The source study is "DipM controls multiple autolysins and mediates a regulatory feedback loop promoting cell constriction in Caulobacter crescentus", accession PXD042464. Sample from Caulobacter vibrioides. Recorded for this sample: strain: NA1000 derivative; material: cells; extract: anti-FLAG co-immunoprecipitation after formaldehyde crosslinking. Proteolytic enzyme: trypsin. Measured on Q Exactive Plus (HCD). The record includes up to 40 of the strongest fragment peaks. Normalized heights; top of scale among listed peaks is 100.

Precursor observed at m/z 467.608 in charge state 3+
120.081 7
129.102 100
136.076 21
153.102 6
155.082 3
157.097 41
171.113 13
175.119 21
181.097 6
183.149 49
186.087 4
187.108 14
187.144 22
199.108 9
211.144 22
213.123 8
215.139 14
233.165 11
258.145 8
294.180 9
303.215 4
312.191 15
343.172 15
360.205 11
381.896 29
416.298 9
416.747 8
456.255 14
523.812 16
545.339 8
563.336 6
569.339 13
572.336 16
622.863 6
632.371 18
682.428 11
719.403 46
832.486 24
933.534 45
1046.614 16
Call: GVTPLTLSSELKR
ID confidence: high, 99%
Elemental formula: C61H109N17O20; Explained intensity: 82%; Cleavages seen: 11 of 12; Protein's organism: Caulobacter vibrioides; Stretches of unproven order: G1-V2
Explained peaks:
129.102: a2+
183.149: int. PL-CO
719.403: y6+
933.534: y8+
157.097: b2+
381.896: y10+++
832.486: y7+
211.144: int. PL
187.144: int. LT-CO
175.119: y1+
632.371: y5+
572.336: y10++
523.812: y9++
1046.614: y9+
312.191: int. TPL
215.139: int. LT
171.113: int. TP-CO
360.205: y6++
294.180: int. TPL-H2O
199.108: int. TP
416.298: y3+
258.145: b3+
545.339: y4+
416.747: y7++
563.336: y10-H2O++
181.097: int. TP-H2O
622.863: y11++
303.215: y2+